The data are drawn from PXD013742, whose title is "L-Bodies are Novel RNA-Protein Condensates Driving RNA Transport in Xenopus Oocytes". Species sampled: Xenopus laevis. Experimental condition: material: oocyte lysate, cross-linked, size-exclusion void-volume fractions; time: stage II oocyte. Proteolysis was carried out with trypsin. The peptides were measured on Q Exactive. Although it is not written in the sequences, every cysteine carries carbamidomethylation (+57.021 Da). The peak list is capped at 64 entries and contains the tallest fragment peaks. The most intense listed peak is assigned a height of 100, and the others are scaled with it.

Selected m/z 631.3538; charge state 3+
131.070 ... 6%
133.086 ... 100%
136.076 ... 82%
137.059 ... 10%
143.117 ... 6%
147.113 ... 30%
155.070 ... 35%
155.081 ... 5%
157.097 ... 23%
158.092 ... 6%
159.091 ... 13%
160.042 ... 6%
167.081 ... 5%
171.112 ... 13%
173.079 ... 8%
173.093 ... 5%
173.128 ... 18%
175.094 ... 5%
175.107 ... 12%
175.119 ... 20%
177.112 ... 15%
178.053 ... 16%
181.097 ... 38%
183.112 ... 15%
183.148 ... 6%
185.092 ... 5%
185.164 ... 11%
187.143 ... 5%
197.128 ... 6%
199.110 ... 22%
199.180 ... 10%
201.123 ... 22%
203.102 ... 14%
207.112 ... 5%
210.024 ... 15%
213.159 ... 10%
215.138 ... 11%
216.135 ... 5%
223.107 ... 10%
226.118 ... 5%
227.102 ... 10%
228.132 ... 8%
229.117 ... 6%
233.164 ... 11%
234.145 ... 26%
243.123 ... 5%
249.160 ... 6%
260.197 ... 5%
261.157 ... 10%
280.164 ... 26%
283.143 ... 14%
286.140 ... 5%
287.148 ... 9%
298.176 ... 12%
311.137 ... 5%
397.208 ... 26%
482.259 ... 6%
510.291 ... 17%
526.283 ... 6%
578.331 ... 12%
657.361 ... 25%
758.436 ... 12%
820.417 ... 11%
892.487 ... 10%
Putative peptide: IVVHELSNLEAEVQALK
Posterior probability: 0.90
Formula: C84H142N22O27 | Calculated monoisotopic mass: 1891.0415 Da | Mass error: -1.0 ppm | Cleavages seen: 6 of 16
Annotation: {"y1": 147.113, "a2": 185.164, "b2": 213.159, "y2": 260.197, "b5": 578.331, "y7": 758.436, "b8": 892.487}